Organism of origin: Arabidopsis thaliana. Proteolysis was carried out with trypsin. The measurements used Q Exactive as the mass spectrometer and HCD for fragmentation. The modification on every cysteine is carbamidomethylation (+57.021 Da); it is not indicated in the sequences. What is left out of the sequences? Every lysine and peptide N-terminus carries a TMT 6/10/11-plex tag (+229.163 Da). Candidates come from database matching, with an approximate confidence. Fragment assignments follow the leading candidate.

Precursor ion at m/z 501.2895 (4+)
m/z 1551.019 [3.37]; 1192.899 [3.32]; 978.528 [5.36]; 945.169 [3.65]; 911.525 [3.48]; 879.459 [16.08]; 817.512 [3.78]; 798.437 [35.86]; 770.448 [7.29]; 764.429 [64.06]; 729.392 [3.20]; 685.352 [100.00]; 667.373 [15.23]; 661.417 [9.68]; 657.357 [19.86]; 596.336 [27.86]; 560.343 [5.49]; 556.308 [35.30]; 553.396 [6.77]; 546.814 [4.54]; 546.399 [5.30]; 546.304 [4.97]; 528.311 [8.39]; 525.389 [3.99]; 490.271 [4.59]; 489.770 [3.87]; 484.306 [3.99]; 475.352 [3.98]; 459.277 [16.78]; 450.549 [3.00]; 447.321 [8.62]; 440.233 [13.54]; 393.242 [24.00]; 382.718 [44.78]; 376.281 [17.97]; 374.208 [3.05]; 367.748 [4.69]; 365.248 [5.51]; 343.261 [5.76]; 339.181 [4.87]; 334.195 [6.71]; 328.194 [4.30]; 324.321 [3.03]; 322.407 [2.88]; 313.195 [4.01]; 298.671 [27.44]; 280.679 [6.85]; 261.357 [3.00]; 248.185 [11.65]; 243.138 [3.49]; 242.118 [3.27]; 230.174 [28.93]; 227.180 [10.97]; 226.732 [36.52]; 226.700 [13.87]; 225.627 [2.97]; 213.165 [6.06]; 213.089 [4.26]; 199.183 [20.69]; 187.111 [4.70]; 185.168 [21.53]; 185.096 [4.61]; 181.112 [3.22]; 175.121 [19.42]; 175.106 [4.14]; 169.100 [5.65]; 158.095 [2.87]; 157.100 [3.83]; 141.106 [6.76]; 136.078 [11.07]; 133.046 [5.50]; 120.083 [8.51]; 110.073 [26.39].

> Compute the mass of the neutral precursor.
2001.129 Da [(m/z − 1.00728) × 4].

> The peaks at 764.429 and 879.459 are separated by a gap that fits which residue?
The observed gap, 115.030, agrees with the residue mass of aspartate (D), 115.027.

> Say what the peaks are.
y(1) +R	175.121
y(4) +NAV	459.277
y(5) +H	596.336
y(5)^2	298.671
y(6) +A	667.373
y(6)^2	334.195
y(7) +P	764.429
y(7)^2	382.718
y(8) +D	879.459
y(8)^2	440.233
y(9) +V	978.528
y(9)^2	489.770
y(10)^2 +L	546.304
b(1) +Y	393.242
b(2) +Y	556.308
b(3) +E	685.352
b(4) +I	798.437
b(5) +I	911.525
y(1)-NH3	158.095
y(7)-NH3^2	374.208
a(1)	365.248
a(2)	528.311
a(3)	657.357
a(4)	770.448
internal PA-CO	141.106
internal PA	169.100
internal DP-CO	185.096
internal LV-CO	185.168
internal II-CO	199.183
internal DP	213.089
internal LV	213.165
internal II	227.180
internal EI	243.138
internal LVD	328.194
H immonium	110.073
Y immonium	136.078
tag ion	230.174
y(9)^2 M+1	490.271
y(10)^2 M+1	546.814

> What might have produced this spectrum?
YYEIILVDPAHNAVR
Est. probability: 99%

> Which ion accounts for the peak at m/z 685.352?
m/z 685.352 is b(3): the first 3 residues (YYE), charge 1+.

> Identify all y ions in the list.
y1, y4, y5, y6, y7, y8, y9 and y10.

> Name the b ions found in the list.
b1, b2, b3, b4 and b5.

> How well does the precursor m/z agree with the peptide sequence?
Theory gives m/z 501.2794; the error is then +20.1 ppm.